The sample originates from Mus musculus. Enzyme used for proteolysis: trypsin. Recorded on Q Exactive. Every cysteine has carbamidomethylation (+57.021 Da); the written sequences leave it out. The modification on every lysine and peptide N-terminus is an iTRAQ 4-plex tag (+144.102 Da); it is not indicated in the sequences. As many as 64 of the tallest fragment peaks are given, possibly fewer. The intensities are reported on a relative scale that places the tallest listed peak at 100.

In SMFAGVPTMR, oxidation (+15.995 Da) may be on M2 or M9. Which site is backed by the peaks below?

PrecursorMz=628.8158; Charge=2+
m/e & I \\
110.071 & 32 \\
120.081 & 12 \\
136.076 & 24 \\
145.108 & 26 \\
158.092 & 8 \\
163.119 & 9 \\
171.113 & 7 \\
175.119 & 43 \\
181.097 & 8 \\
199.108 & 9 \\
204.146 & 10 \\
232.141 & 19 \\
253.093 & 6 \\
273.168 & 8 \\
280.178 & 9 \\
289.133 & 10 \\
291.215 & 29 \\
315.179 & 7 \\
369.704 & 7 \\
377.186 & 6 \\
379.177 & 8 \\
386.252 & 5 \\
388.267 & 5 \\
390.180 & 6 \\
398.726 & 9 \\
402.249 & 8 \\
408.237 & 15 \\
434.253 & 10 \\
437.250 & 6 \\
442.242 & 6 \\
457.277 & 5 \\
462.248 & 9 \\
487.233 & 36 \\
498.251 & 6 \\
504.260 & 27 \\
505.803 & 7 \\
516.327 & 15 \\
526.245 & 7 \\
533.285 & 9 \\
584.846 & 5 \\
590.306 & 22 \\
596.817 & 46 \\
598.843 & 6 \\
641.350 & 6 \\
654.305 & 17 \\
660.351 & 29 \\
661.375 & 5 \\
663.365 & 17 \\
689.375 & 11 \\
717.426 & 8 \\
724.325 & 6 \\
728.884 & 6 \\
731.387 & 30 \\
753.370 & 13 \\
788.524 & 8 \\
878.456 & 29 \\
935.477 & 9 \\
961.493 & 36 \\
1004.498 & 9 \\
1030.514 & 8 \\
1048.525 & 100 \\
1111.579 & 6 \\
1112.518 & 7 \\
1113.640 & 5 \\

The evidence from y6+ at 660.351, y7+ at 731.387 and y8+ at 878.456 fits M2 and not M9. The modification is on M2: SM[+15.9949]FAGVPTMR.

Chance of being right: 99%
Assigned peaks:
175.119,y1+
504.260,y4+
660.351,y6+
731.387,y7+
878.456,y8+
232.141,b1+
379.177,b2+
526.245,b3+
654.305,b5+
753.370,b6+
158.092,y1-NH3+
289.133,y2-NH3+
390.180,y3-NH3+
487.233,y4-NH3+
961.493,y9-CH4SO+
315.179,b2-CH4SO+
462.248,b3-CH4SO+
533.285,b4-CH4SO+
590.306,b5-CH4SO+
689.375,b6-CH4SO+
204.146,a1+
498.251,a3+
596.817,p-CH4SO++
120.081,Imm-F
145.108,whole tag